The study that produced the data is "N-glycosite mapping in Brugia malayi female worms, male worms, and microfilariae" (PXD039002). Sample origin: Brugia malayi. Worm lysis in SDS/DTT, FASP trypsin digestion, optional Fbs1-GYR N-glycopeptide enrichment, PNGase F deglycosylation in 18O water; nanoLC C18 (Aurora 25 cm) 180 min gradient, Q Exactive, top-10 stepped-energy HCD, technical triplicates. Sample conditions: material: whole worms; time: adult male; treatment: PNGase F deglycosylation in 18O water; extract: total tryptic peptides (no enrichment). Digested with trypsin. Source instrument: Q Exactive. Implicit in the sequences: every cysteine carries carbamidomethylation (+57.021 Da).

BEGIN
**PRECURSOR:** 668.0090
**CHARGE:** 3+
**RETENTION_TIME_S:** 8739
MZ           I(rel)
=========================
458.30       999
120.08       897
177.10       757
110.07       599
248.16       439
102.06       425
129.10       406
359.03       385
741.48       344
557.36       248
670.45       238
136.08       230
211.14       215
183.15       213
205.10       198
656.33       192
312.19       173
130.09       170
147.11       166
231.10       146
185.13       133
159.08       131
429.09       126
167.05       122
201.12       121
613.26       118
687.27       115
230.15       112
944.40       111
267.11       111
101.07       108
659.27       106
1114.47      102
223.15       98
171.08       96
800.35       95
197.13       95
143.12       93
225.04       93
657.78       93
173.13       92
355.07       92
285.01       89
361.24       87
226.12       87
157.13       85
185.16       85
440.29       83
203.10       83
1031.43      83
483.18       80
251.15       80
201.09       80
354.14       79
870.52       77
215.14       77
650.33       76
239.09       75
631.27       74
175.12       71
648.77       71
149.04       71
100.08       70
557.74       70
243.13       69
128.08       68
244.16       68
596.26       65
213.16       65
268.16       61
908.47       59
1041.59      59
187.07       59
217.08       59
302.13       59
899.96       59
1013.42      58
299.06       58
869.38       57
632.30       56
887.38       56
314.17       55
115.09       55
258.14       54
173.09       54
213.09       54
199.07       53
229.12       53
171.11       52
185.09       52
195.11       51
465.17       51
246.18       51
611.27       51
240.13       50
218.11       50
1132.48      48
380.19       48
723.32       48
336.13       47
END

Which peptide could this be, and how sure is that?
GFESEHISGSTEALVPLTK
Probability correct: 0.99

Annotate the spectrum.
102.06 = immonium E, 110.07 = immonium H, 120.08 = immonium F, 129.10 = y1-18, 130.09 = y1-17, 147.11 = y1, 157.13 = internal-AL-28, 173.09 = internal-EA-28, 173.13 = internal-IS-28, 177.10 = a2, 183.15 = internal-PL-28, 185.13 = internal-AL, 185.16 = internal-LV-28, 197.13 = internal-VP, 199.07 = internal-ES-18, 201.09 = internal-EA, 201.12 = internal-IS, 203.10 = internal-TE-28, 205.10 = b2, 211.14 = internal-PL, 213.09 = internal-TE-18, 213.16 = internal-LV, 215.14 = internal-LT, 217.08 = internal-ES, 223.15 = internal-HI-28, 230.15 = y2-18, 231.10 = internal-TE, 240.13 = internal-ISG-18, 248.16 = y2, 251.15 = internal-HI, 258.14 = internal-ISG, 267.11 = internal-EH, 302.13 = internal-TEA, 312.19 = internal-PLT, 314.17 = internal-EAL, 336.13 = internal-SEH-18, 354.14 = internal-SEH, 361.24 = y3, 380.19 = internal-EHI, 440.29 = y4-18, 458.30 = y4, 483.18 = internal-ESEH, 557.36 = y5, 557.74 = b11-18(2+), 631.27 = b12(2+), 657.78 = b13-18(2+), 659.27 = a6, 670.45 = y6, 687.27 = b6, 723.32 = b14(2+), 741.48 = y7, 800.35 = b7, 869.38 = b8-18, 870.52 = y8, 887.38 = b8, 944.40 = b9, 1013.42 = b10-18, 1031.43 = b10, 1041.59 = y10-17, 1114.47 = b11-18, 1132.48 = b11

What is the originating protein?
Bm6219, isoform e (Bm6219, A0A1I9G7T8), residues 10047 to 10065 (not unique: other genes encoding it, 4).

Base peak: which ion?
That peak, m/z 458.30, is y4: the last 4 residues (PLTK), charge 1+.

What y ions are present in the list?
y1, y2, y3, y4, y5, y6, y7 and y8.

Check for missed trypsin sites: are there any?
No.